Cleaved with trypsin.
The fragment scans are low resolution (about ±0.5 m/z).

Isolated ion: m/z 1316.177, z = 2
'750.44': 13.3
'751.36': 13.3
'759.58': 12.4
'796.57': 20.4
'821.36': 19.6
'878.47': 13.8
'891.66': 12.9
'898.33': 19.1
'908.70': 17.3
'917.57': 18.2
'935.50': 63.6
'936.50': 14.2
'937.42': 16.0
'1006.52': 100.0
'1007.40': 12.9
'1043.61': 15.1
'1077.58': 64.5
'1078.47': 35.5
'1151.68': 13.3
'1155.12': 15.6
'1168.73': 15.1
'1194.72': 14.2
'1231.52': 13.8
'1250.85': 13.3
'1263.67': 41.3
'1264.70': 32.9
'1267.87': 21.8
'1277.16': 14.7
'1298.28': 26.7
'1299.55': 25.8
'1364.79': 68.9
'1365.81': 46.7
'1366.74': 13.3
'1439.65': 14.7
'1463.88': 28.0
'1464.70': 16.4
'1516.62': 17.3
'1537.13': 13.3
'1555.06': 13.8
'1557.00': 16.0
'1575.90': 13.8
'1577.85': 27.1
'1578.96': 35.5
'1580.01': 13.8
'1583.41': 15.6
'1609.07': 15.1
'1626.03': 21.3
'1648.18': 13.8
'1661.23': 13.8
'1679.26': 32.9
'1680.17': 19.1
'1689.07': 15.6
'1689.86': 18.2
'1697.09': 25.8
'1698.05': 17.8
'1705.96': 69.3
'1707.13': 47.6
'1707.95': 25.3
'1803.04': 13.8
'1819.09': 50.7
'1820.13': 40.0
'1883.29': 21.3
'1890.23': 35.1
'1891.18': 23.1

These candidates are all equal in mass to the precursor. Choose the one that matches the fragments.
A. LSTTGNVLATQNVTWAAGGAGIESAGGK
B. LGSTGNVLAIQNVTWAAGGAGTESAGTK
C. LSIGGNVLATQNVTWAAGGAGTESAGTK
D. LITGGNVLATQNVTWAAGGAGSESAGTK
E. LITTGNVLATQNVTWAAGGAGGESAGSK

Choose B, LGSTGNVLAIQNVTWAAGGAGTESAGTK. How many b and y ions match? 2 for A, 19 for B, 16 for C, 0 for D and 2 for E.

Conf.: almost certain
Marked peaks: y8 (750.44), y9 (821.36), y10 (878.47), y11 (935.50), y12 (1006.52), y13 (1077.58), y14 (1263.67), y15 (1364.79), y16 (1463.88), y17 (1577.85), y18 (1705.96), y19 (1819.09), y20 (1890.23), y26^2 (1231.52), b12 (1168.73), b13 (1267.87), b15 (1555.06), b16 (1626.03), b17 (1697.09), y11-H2O (917.57), b9-NH3 (796.57), b10-H2O (908.70), b12-NH3 (1151.68), b13-NH3 (1250.85), b16-NH3 (1609.07), y11 13C (936.50), y12 13C (1007.40), y13 13C (1078.47), y14 13C (1264.70), y15 13C (1365.81), y16 13C (1464.70), b17 13C (1698.05), y18 13C (1707.13), y19 13C (1820.13), y20 13C (1891.18)